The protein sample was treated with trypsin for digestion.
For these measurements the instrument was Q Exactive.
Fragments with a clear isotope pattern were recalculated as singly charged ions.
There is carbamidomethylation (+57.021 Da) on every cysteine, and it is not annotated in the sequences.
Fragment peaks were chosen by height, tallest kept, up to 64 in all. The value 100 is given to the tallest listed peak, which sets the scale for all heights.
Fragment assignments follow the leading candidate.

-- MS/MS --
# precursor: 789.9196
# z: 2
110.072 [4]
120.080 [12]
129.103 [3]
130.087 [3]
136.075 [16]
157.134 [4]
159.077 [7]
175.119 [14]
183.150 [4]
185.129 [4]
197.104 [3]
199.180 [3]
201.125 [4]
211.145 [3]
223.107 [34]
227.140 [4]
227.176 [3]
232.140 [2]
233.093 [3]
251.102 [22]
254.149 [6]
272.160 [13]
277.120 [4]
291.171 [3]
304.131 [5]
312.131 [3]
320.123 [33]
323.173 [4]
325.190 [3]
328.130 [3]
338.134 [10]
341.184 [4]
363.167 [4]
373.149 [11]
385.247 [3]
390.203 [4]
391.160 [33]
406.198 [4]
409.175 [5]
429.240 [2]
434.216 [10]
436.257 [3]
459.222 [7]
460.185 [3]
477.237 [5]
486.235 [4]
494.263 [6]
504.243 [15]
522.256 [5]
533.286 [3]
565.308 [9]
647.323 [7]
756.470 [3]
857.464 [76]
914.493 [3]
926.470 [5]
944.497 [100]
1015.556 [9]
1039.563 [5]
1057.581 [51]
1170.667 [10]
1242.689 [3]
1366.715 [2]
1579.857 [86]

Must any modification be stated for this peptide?
No, there is none to report.

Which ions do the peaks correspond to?
175.119  y1
434.216  y4
533.286  y5
647.323  y6
857.464  y8
429.240  y8²⁺
944.497  y9
1057.581  y10
1170.667  y11
251.102  b2
338.134  b3
409.175  b4
522.256  b5
1039.563  y10-H2O
233.093  b2-H2O
320.123  b3-H2O
391.160  b4-H2O
504.243  b5-H2O
914.493  b9-H2O
223.107  a2
494.263  a5
157.134  internal AL-CO
159.077  internal SA
183.150  internal PI-CO
185.129  internal AL
199.180  internal LL-CO
201.125  internal LS
211.145  internal PI
227.176  internal LL
254.149  internal SAL-H2O
272.160  internal SAL
385.247  internal SALL
136.075  imm(Y)

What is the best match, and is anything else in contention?
SYSALLSPINVGAMR
Estimated confidence: secure, 99%
Other contenders: nothing close

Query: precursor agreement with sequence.
The calculated value is m/z 789.9191, and the resulting error is +0.7 ppm.

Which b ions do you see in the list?
b2, b3, b4 and b5.